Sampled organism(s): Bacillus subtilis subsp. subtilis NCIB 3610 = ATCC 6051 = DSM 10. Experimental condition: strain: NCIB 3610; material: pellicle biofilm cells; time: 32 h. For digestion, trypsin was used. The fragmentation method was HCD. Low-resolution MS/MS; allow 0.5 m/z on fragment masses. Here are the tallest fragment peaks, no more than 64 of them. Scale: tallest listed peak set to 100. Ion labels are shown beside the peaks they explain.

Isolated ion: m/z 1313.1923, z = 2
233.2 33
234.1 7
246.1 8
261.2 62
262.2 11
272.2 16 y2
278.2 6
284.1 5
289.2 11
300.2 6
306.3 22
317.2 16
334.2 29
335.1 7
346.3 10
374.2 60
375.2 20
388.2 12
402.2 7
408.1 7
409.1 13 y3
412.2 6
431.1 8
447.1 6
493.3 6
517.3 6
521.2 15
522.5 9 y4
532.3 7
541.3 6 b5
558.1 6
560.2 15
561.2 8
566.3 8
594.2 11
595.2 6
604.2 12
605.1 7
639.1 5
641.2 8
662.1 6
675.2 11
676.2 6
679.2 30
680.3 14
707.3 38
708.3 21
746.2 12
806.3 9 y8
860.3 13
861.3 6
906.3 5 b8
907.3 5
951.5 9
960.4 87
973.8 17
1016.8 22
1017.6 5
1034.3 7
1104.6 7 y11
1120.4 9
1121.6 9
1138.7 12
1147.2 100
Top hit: KLEGISYDEMLELANLGAGVLHPR
Est. probability: 0.90
Modified residues: none | Molecular formula: C116H189N31O36S | Intensity explained: 7% | Organism: Bacillus subtilis